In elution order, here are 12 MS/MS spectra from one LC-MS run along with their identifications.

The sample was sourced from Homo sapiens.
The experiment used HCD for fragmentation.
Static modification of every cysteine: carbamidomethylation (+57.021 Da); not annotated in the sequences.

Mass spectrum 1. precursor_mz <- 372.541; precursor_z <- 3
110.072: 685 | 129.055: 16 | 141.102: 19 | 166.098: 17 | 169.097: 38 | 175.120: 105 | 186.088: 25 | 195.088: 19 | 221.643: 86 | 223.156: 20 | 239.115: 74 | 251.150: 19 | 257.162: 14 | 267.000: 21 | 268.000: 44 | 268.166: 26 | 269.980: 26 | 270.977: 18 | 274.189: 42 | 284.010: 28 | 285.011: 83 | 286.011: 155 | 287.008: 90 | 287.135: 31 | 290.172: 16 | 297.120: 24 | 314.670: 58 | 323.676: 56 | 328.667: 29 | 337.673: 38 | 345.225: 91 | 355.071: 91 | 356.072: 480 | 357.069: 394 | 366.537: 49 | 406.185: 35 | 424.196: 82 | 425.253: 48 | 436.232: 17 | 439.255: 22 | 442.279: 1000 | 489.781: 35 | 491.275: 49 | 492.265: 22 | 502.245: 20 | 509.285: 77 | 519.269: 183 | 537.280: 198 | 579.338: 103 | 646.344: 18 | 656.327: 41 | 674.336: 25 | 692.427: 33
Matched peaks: y4 at 442.279 | immonium H at 110.072 | b5 at 537.280 | b5-H2O at 519.269 | y1 at 175.120 | y5 at 579.338 | y3 at 345.225 | y4^2 at 221.643 | b4 at 424.196 | a5 at 509.285 | b2 at 239.115 | prec-H2O^3 at 366.537 | y4-NH3 at 425.253 | y2 at 274.189 | b6-H2O at 656.327 | b6^2 at 337.673 | PA internal at 169.097 | b4-H2O at 406.185 | y9^2 at 489.781 | y6 at 692.427 | TGQ internal at 287.135 | b6-H2O^2 at 328.667 | PAV internal at 268.166 | GQ internal at 186.088 | b6 at 674.336 | y8^2 at 439.255 | LH-CO internal at 223.156 | LH internal at 251.150 | PA-CO internal at 141.102 | a6 at 646.344 | GQLH internal at 436.232 | y5^2 at 290.172 | y2-NH3 at 257.162
First choice: HTGQLHPAVR - 0.99
Species: Homo sapiens | Neutral mass: 1114.601 Da

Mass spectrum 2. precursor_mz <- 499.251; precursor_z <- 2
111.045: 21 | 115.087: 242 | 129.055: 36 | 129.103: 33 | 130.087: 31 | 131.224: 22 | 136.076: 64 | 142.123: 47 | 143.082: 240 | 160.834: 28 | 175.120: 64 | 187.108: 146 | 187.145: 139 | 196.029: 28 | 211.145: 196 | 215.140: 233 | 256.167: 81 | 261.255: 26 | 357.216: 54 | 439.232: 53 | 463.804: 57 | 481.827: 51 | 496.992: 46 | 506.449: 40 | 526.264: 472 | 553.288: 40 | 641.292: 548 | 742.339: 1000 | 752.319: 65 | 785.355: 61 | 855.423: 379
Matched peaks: y6 at 742.339 | y5 at 641.292 | y4 at 526.264 | y7 at 855.423 | a2 at 115.087 | b2 at 143.082 | LT internal at 215.140 | LT-CO internal at 187.145 | b3 at 256.167 | y1 at 175.120 | immonium Y at 136.076 | b4 at 357.216 | y3 at 439.232
First choice: AALTDSYTR - 0.99
Species: Homo sapiens | Neutral mass: 996.487 Da

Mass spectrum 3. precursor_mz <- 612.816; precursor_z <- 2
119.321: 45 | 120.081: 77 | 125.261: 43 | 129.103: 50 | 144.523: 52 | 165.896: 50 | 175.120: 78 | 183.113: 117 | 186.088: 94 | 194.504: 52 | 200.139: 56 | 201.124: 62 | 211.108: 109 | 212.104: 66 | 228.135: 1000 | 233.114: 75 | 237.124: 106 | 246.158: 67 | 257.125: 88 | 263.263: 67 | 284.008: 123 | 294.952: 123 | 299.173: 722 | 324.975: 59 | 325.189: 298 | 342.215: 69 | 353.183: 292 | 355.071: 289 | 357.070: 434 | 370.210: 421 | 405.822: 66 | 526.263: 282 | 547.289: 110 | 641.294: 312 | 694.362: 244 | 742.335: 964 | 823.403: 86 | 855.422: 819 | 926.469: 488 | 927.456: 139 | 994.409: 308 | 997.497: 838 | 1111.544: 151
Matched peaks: b2 at 228.135 | y6 at 742.335 | y9 at 997.497 | y7 at 855.422 | b3 at 299.173 | y8 at 926.469 | b4 at 370.210 | y5 at 641.294 | b4-NH3 at 353.183 | y4 at 526.263 | y10 at 1111.544 | b2-NH3 at 211.108 | NA internal at 186.088 | NAA internal at 257.125 | y1 at 175.120 | a4 at 342.215 | a2 at 200.139
First choice: INAALTDSYTR - 0.99
Species: Homo sapiens | Neutral mass: 1223.617 Da

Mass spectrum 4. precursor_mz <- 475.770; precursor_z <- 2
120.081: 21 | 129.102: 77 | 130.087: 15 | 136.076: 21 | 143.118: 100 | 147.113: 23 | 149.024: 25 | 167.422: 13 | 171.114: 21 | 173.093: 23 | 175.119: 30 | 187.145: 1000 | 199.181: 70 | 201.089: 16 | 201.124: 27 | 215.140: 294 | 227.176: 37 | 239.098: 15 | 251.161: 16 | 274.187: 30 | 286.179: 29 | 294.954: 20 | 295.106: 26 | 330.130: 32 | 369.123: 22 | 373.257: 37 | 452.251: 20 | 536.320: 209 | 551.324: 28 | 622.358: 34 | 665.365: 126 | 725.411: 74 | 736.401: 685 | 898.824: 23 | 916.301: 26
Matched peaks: a2 at 187.145 | y6 at 736.401 | b2 at 215.140 | y4 at 536.320 | y5 at 665.365 | y3 at 373.257 | y2 at 274.187 | y1 at 175.119 | b3 at 286.179 | AE-CO internal at 173.093 | immonium Y at 136.076 | AE internal at 201.089
First choice: TLAEYVVR - 0.99
Species: Homo sapiens | Neutral mass: 949.525 Da

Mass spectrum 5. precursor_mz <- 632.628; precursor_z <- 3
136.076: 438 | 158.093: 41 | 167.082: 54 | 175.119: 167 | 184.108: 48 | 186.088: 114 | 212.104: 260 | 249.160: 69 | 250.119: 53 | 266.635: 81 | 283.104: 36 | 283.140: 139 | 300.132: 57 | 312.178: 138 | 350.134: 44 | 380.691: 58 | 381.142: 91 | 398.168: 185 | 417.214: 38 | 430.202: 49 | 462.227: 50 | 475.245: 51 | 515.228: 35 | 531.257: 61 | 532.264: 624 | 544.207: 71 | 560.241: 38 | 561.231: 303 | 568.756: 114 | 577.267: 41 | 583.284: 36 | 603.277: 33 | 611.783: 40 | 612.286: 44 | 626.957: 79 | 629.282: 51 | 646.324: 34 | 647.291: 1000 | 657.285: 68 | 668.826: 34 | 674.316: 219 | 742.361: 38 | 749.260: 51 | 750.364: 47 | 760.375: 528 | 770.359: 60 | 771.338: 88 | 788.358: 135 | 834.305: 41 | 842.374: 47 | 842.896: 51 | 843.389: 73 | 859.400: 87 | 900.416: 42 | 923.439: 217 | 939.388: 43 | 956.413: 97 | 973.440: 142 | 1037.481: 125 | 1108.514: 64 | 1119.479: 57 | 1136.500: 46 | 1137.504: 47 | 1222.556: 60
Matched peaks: y5 at 647.291 | y4 at 532.264 | y6 at 760.375 | immonium Y at 136.076 | b5 at 561.231 | b2 at 212.104 | b6 at 674.316 | y7 at 923.439 | b4 at 398.168 | y1 at 175.119 | b9 at 973.440 | b3 at 283.140 | y2 at 312.178 | b7 at 788.358 | y8 at 1037.481 | NA internal at 186.088 | b9-NH3 at 956.413 | b4-NH3 at 381.142 | b7-NH3 at 771.338 | b8 at 859.400 | y4^2 at 266.635 | prec-NH3^3 at 626.957 | b5-NH3 at 544.207 | b6-NH3 at 657.285 | y9 at 1108.514 | y10 at 1222.556 | y6^2 at 380.691 | NAN internal at 300.132 | b10-NH3 at 1119.479 | y14^2 at 842.896 | y3 at 475.245 | y5-H2O at 629.282 | y7^2 at 462.227 | a2 at 184.108 | b8-NH3 at 842.374 | b10+i at 1137.504 | b10 at 1136.500 | ADY internal at 350.134 | y10^2+i at 612.286 | y1-NH3 at 158.093 | y10^2 at 611.783 | y6-H2O at 742.361 | a6 at 646.324 | y10-NH3^2 at 603.277
First choice: PNADYINANYIDGYHR - 0.99
Species: Homo sapiens | Neutral mass: 1894.862 Da

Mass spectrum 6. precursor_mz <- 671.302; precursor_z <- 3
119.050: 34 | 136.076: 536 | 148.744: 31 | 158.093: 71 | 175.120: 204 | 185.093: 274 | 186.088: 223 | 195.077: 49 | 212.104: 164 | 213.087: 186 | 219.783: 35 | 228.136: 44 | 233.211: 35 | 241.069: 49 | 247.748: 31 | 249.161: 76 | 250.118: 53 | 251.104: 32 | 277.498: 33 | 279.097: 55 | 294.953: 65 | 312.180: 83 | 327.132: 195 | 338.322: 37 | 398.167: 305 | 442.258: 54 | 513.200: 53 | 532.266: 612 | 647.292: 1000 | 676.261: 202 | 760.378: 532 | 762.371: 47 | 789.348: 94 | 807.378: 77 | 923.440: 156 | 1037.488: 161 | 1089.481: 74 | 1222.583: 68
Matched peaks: y5 at 647.292 | y4 at 532.266 | immonium Y at 136.076 | y6 at 760.378 | b4 at 398.167 | a2 at 185.093 | NA internal at 186.088 | y1 at 175.120 | b6 at 676.261 | b3 at 327.132 | b2 at 213.087 | PN internal at 212.104 | y8 at 1037.488 | y7 at 923.440 | b7 at 789.348 | y2 at 312.180 | y13^2 at 807.378 | y1-NH3 at 158.093 | y10 at 1222.583 | DY internal at 279.097 | b5 at 513.200 | b2-H2O at 195.077 | IN internal at 228.136 | DY-CO internal at 251.104
First choice: DPNADYINANYIDGYHR with an M+1 precursor - 0.90
Species: Homo sapiens | Neutral mass: 2010.884 Da (M+1 peak)

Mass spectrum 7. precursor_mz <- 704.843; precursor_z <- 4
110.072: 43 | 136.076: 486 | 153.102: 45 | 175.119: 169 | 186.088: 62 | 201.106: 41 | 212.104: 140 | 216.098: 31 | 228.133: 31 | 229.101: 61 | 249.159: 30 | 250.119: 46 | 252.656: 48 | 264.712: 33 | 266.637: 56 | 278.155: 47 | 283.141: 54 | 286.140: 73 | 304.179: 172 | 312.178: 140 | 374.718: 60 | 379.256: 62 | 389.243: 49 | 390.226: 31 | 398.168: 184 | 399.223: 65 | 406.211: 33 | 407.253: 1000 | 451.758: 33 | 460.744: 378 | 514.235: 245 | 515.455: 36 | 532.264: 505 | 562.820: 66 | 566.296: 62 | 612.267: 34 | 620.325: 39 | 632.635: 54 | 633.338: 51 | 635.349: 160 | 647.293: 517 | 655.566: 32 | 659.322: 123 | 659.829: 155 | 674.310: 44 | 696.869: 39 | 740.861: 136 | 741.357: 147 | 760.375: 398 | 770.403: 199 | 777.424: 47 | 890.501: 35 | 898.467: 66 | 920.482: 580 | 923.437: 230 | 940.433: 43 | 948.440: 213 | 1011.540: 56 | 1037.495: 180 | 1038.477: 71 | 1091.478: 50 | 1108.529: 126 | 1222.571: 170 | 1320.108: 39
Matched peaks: y5 at 647.293 | y4 at 532.264 | immonium Y at 136.076 | y6 at 760.375 | y7 at 923.437 | y8 at 1037.495 | y10 at 1222.571 | y1 at 175.119 | y11-H2O^2+i at 659.829 | y12-NH3^2 at 741.357 | y2 at 312.178 | y12-H2O^2 at 740.861 | y9 at 1108.529 | y11-H2O^2 at 659.322 | NA internal at 186.088 | y4^2 at 266.637 | y9-NH3 at 1091.478 | immonium H at 110.072 | IN internal at 228.133
First choice: RLLVLDGDPHSDYINANYIDGYHR - 0.90
Species: Homo sapiens | Neutral mass: 2815.343 Da
Probably co-isolated: VADLLQHINQMK (2+), giving y2 at 278.155 | b3 at 286.140 | b4 at 399.223 | y3 at 406.211 | y5 at 633.338 | y6 at 770.403 | b7 at 777.424 | y8 at 1011.540

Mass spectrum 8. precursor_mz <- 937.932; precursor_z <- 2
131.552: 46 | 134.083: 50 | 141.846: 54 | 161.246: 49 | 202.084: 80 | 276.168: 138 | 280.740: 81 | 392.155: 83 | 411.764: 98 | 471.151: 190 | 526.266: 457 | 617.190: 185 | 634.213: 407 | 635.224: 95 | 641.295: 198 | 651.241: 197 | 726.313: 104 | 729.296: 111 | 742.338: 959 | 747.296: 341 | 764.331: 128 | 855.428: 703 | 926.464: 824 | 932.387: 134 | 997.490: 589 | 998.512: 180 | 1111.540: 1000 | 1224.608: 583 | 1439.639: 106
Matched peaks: y10 at 1111.540 | y6 at 742.338 | y8 at 926.464 | y7 at 855.428 | y9 at 997.490 | y11 at 1224.608 | y4 at 526.266 | b6-NH3 at 634.213 | b7-NH3 at 747.296 | y5 at 641.295 | b6 at 651.241 | b5-NH3 at 471.151 | y2 at 276.168 | b9-NH3 at 932.387 | b7 at 764.331 | SN internal at 202.084
First choice: GDSNNYINAALTDSYTR - 0.99
Species: Homo sapiens | Neutral mass: 1873.849 Da

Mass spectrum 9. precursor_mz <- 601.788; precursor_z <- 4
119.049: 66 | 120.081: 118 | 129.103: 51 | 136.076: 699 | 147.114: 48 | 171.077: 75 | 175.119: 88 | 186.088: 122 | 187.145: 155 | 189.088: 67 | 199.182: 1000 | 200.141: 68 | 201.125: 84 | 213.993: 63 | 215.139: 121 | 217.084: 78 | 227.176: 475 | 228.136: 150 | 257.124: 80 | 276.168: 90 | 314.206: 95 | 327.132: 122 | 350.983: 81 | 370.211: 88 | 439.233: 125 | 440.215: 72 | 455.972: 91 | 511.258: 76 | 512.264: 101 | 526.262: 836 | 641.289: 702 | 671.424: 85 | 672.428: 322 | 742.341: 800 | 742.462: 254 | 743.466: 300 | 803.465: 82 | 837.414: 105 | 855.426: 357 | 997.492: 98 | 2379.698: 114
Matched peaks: a2 at 199.182 | y4 at 526.262 | y6 at 742.341 | y5 at 641.289 | immonium Y at 136.076 | b2 at 227.176 | y7 at 855.426 | LT-CO internal at 187.145 | IN internal at 228.136 | y3 at 439.233 | NA internal at 186.088 | LT internal at 215.139 | y7-H2O at 837.414 | b5-H2O at 512.264 | y9 at 997.492 | b3 at 314.206 | y2 at 276.168 | y1 at 175.119 | INAA internal at 370.211 | IS internal at 201.125 | NAA internal at 257.124 | TD internal at 217.084 | ST-H2O internal at 171.077 | IN-CO internal at 200.141 | ST internal at 189.088
First choice: LISTDGDSNNYINAALTDSYTR - 0.90
Species: Homo sapiens | Neutral mass: 2403.123 Da

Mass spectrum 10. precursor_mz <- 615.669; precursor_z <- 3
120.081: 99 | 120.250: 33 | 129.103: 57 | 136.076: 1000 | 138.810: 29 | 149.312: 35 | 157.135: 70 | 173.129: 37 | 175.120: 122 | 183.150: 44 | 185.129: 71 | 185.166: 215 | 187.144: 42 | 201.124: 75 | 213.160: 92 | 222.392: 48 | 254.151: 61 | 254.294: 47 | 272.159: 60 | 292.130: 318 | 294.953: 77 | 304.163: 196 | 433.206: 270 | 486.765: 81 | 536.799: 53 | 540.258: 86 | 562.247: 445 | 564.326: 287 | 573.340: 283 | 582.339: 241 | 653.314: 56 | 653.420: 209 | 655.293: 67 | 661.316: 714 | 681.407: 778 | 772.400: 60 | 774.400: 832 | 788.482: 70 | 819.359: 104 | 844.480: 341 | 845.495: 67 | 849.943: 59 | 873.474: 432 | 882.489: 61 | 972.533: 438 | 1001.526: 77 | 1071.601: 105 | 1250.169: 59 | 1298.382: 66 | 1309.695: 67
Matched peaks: immonium Y at 136.076 | y6 at 774.400 | b7 at 681.407 | y5 at 661.316 | y4 at 562.247 | b9 at 972.533 | y7 at 873.474 | b8 at 844.480 | YQ internal at 292.130 | b6-H2O at 564.326 | y3 at 433.206 | b6 at 582.339 | VI-CO internal at 185.166 | y2 at 304.163 | y1 at 175.120 | b10 at 1071.601 | VI internal at 213.160 | b9^2 at 486.765 | y8 at 1001.526 | IS internal at 201.124 | y13-NH3^2 at 772.400 | IS-CO internal at 173.129
First choice: RGAPISVYQVIVEEER - 0.99
Species: Homo sapiens | Neutral mass: 1843.985 Da

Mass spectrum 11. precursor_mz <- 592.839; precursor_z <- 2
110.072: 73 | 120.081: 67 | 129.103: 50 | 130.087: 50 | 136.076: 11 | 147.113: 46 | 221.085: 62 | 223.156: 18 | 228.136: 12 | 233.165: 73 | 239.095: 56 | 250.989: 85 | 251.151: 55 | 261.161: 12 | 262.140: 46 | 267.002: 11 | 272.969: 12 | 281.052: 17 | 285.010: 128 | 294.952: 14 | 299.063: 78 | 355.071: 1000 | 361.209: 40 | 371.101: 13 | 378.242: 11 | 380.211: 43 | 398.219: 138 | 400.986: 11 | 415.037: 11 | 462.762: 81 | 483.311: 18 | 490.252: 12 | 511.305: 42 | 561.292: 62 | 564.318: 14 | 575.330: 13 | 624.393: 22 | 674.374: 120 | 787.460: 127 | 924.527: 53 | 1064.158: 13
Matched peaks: b3 at 398.219 | y7 at 787.460 | y6 at 674.374 | y8^2 at 462.762 | immonium H at 110.072 | a2 at 233.165 | immonium F at 120.081 | y5 at 561.292 | y8 at 924.527 | y1-H2O at 129.103 | y1-NH3 at 130.087 | y2 at 262.140 | y1 at 147.113 | b3-H2O at 380.211 | b4 at 511.305 | y3 at 361.209 | b5 at 624.393 | a4 at 483.311 | y4 at 490.252 | b2 at 261.161
First choice: FLHLLAEVDK - 0.99
Species: Homo sapiens | Neutral mass: 1183.663 Da

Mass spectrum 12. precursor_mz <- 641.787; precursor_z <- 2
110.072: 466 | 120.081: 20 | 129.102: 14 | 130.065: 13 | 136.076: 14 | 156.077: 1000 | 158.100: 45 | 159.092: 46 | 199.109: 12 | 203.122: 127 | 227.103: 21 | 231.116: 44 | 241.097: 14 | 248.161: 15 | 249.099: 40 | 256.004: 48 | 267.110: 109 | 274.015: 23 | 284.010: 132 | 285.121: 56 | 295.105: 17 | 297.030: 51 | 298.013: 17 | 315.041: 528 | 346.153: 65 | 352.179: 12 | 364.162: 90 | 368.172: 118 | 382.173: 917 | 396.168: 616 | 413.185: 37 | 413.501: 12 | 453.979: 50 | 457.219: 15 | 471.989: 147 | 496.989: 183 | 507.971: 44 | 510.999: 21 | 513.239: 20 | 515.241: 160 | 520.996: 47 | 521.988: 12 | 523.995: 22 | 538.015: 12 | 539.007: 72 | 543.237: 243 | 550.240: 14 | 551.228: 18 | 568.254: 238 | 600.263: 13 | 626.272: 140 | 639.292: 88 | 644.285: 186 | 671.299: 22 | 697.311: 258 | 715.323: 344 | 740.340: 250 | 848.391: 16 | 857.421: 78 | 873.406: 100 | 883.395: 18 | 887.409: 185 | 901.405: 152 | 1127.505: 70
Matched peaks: y1 at 156.077 | y3 at 382.173 | b3 at 396.168 | immonium H at 110.072 | b6 at 715.323 | b6-H2O at 697.311 | y6 at 740.340 | b4 at 543.237 | y4 at 568.254 | b5 at 644.285 | y7 at 887.409 | a4 at 515.241 | b7 at 901.405 | b5-H2O at 626.272 | a3 at 368.172 | y2-H2O at 267.110 | a7 at 873.406 | y3-H2O at 364.162 | y5 at 639.292 | b9 at 1127.505 | y2 at 285.121 | immonium W at 159.092 | a2 at 231.116 | WPE internal at 413.185 | PE internal at 227.103 | immonium F at 120.081 | b7-H2O at 883.395 | HFTA internal at 457.219 | y4-H2O at 550.240 | b2-H2O at 241.097 | PE-CO internal at 199.109
First choice: (pyro)-QFHFTAWPEH - 0.99
Species: Homo sapiens | Neutral mass: 1281.559 Da